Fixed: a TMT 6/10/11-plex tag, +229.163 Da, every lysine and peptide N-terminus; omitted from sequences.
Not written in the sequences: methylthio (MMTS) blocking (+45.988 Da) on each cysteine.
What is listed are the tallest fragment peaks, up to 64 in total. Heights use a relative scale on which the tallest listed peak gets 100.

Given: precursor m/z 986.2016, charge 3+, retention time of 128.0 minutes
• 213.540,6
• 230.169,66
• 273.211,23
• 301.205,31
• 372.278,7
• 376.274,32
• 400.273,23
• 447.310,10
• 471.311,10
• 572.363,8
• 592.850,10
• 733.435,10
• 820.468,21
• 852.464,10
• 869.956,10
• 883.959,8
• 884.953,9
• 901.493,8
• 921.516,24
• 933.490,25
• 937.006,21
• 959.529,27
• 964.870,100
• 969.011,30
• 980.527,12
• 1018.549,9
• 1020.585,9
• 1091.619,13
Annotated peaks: 376.274 = y1 +K | 447.310 = y2 +A | 733.435 = y5 +TNA | 820.468 = y6 +S | 921.516 = y7 +T | 1020.585 = y8 +V | 1091.619 = y9 +A | 301.205 = b1 +A | 400.273 = b2 +V | 471.311 = b3 +A | 572.363 = b4 +T | 883.959 = b12(2+) | 933.490 = b13(2+) +V | 969.011 = b14(2+) +A | 1018.549 = b15(2+) +V | 273.211 = a1 | 372.278 = a2 | 964.870 = prec-64(3+) | 980.527 = prec-17(3+) | 230.169 = intact tag
Interpretation: AVATGKM[+15.9949]DENQFVAVTSTNAAK
Conf.: 99%
PTMs: oxidation on M7; Precursor error: -3.9 ppm; Cleavages seen: 12 of 21; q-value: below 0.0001; Residues the ladder does not order: G5-F12, T18-A20

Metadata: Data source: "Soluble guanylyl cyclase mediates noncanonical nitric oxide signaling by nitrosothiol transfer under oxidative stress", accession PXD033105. Species in the dataset: Mus musculus and Rattus norvegicus. Peptides were generated by digestion with trypsin. The instrument in this experiment was Q Exactive HF.